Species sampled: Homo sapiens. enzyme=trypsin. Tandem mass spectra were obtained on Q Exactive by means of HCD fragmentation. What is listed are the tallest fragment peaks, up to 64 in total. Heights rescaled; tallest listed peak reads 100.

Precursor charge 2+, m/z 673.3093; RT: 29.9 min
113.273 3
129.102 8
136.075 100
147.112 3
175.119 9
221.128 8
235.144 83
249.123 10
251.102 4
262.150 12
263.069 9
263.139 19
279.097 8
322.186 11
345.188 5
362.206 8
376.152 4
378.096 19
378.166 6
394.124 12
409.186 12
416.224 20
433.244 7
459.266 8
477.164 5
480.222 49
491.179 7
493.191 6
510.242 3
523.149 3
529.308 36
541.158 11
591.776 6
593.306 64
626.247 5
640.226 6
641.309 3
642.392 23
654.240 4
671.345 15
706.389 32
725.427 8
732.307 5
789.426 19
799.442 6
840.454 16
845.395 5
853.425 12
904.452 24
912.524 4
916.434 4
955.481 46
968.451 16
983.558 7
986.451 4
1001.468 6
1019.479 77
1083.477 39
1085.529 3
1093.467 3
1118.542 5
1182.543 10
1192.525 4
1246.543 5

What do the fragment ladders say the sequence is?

Precursor neutral mass is 1344.604 Da (m/z 673.3093, charge state 2+).

The y series goes from the C-terminus, and its starting value is water plus a proton (19.018):
y1 175.119: +156.101 = R
y2 262.150: +87.031 = S
y3 409.186: +147.036 = M(+15.99)
y4 480.222: +71.036 = A
y5 593.306: +113.084 = L/I
y6 706.389: +113.083 = L/I
y7 853.425: +147.036 = M(+15.99)
y8 968.451: +115.026 = D
y9 1083.477: +115.026 = D
y10 1246.543: +163.066 = Y
Gap between the last y ion and the whole peptide (MH+): 99.07 = V

Reading from the N-terminal end, the b series starts at a proton (1.007):
b2 263.139: +262.132 = a gap that could be V + Y
b3 378.166: +115.027 = D
b4 493.191: +115.025 = D
b5 640.226: +147.035 = M(+15.99)

Match: VYDDM[Oxidation]ILAM[Oxidation]SR, calculated mass 1344.605 Da. Caveat: nothing in these steps tells L from I.

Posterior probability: 99%
Peak assignments:
- Y immonium, 136.075
- a2, 235.144
- y9-CH4SO, 1019.479
- y5, 593.306
- y4, 480.222
- y9, 1083.477
- y5-CH4SO, 529.308
- y6, 706.389
- y8-CH4SO, 904.452
- y6-CH4SO, 642.392
- y4-CH4SO, 416.224
- internal-DDM[Oxidation], 378.096
- b2, 263.139
- y7-CH4SO, 789.426
- y8, 968.451
- y7, 853.425
- y3, 409.186
- y2, 262.150
- internal-YDD, 394.124
- internal-YDDM[Oxidation], 541.158
- y10-CH4SO, 1182.543
- y1, 175.119
- internal-DM[Oxidation], 263.069
- internal-YD, 279.097
- internal-DDM[Oxidation]I, 491.179
- b4, 493.191
- b5, 640.226
- b3, 378.166
- y10, 1246.543
- y6-NH3++, 345.188
- internal-YD-CO, 251.102
- internal-DM[Oxidation]I, 376.152
- prec-CH4SO++, 641.309